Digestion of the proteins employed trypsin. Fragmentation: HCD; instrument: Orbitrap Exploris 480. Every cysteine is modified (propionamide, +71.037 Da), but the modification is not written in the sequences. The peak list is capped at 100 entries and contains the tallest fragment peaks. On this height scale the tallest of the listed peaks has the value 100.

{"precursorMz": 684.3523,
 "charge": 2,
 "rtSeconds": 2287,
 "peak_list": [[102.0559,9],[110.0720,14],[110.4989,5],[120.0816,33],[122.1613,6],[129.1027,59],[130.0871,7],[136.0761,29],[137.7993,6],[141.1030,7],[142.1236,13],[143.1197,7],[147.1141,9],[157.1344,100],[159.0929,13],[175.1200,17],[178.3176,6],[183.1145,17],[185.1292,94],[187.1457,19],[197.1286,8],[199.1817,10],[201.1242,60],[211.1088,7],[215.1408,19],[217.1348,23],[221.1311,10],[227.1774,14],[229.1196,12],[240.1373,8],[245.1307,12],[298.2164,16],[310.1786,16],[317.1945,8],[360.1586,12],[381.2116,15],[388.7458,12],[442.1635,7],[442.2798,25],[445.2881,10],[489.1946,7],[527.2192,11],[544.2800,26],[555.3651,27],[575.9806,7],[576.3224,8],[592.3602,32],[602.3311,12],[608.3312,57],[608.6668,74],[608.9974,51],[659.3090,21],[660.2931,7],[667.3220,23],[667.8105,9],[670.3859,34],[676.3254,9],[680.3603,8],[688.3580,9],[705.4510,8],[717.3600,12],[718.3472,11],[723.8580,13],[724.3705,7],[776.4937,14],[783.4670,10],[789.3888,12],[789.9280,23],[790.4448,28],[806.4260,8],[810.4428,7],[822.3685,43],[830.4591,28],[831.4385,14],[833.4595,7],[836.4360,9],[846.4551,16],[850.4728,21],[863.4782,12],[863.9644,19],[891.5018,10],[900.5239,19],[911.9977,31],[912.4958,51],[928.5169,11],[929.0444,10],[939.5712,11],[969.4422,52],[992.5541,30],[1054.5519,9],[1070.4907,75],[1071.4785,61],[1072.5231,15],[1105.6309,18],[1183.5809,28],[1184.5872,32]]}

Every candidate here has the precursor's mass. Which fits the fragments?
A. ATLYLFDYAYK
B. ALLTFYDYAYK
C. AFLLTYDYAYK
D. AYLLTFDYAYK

B, which is ALLTFYDYAYK.

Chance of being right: 99%
Matched peaks:
| m/z | ion |
|---|---|
| 120.0816 | imm(F) |
| 129.1027 | y1-H2O |
| 130.0871 | y1-NH3 |
| 136.0761 | imm(Y) |
| 147.1141 | y1 |
| 157.1344 | a2 |
| 185.1292 | b2 |
| 298.2164 | b3 |
| 310.1786 | y2 |
| 381.2116 | y3 |
| 442.1635 | internal YDY |
| 527.2192 | internal TFYD |
| 544.2800 | y4 |
| 659.3090 | y5 |
| 822.3685 | y6 |
| 969.4422 | y7 |
| 1070.4907 | y8 |
| 1183.5809 | y9 |
| 1184.5872 | y9+i |
Likely interfering peptide: EVPFDETKITDAIFKAAR (3+, m/z 684.37): y1 175.1200, b2 229.1196, y3 317.1945, y4 445.2881, y5 592.3602, y9 992.5541